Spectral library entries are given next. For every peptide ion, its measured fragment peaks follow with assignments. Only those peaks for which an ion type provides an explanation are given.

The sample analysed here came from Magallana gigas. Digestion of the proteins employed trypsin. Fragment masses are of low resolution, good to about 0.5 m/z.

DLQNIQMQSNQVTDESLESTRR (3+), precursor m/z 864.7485
453.27 2 b4-H2O
454.26 4 b4-NH3
471.35 4 b4
472.35 1 b4 isotope
567.33 5 b5-NH3
584.35 13 b5
585.32 3 b5 isotope
597.30 5 y10 2+
647.17 2 y11 2+
768.17 10 y13 2+
788.98 20 y20 3+
811.65 18 y14 2+
826.68 8 y21 3+
843.26 5 b7
844.32 2 b7 isotope
875.75 10 y15 2+
941.11 37 y16 2+
1005.23 100 y17 2+
1061.70 16 y18 2+
1118.82 26 y19 2+
1182.77 4 y20 2+
Chance of being right: 0.99

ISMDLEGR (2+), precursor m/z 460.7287
173.11 12 a2
175.11 4 y1
201.09 29 b2
232.13 10 y2
314.20 9 b3-H2O
361.02 37 y3
362.15 4 y3 isotope
447.26 15 b4
448.29 3 b4 isotope
451.86 60 p-H2O 2+
474.24 16 y4
475.28 3 y4 isotope
560.30 5 b5
561.21 3 b5 isotope
589.25 35 y5
590.30 8 y5 isotope
671.29 3 b6-H2O
689.28 4 b6
720.32 100 y6
721.30 26 y6 isotope
789.40 5 y7-H2O
807.34 39 y7
808.37 12 y7 isotope
Chance of being right: 0.99